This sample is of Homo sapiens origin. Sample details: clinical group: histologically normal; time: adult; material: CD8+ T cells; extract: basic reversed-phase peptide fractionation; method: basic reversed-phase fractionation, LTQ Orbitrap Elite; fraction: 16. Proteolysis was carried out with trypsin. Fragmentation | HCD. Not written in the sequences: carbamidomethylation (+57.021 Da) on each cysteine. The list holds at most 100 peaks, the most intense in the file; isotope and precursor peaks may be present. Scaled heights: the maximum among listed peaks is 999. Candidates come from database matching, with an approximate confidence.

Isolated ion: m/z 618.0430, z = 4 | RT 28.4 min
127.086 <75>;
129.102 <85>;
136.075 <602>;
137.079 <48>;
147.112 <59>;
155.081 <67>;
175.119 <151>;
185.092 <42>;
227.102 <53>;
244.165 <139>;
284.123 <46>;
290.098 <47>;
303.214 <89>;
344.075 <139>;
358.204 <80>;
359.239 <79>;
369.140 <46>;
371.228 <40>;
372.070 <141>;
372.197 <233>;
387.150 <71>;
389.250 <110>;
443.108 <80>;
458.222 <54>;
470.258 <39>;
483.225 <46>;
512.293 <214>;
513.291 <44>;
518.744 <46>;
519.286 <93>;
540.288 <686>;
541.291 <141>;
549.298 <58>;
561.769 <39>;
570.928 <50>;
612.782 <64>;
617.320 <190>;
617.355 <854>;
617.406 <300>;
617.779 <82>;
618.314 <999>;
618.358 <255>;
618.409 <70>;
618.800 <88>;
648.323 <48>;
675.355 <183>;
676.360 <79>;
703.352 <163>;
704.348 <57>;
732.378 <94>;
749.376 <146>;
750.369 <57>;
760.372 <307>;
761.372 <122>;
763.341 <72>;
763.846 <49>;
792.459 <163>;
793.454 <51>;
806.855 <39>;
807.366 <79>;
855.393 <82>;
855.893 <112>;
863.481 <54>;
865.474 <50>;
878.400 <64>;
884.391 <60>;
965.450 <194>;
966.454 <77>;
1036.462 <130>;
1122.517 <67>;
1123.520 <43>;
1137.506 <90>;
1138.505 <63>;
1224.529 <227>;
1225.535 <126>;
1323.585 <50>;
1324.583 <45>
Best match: RTGGPAYGPSSDVSTASETESEKR
Confidence: 99%
Next best: -
PTMs: none
Theoretical neutral mass: 2468.1415 Da
Precursor mass error: +0.5 ppm
Cleavages seen: 14 of 23
From protein: RNA-binding protein FXR2 (FXR2, P51116)
Measured neutral mass: 2468.143 Da
Order taken from the database: R1-G4, P5-A6, S11-V13, S14-T15, S17-E18, S21-E22
Explained peaks: y1 175.119, y2 303.214, y4 519.286, y5 648.323, y6 749.376, y8 965.450, y8^2+ 483.225, y9^2+ 518.744, y11^2+ 612.782, y14^2+ 763.341, y15^2+ 806.855, y16^2+ 855.393, b4 372.197, b6 540.288, b7 703.352, b8 760.372, a6 512.293, a7 675.355, a8 732.378, GP-CO internal 127.086, GP internal 155.081, PS internal 185.092, SSD internal 290.098, PSSD internal 387.150, imm(Y) 136.075, imm(Y) isotope 137.079, b6 isotope 541.291, a7 isotope 676.360, b8 isotope 761.372, y14^2+ isotope 763.846, y16^2+ isotope 855.893, y8 isotope 966.454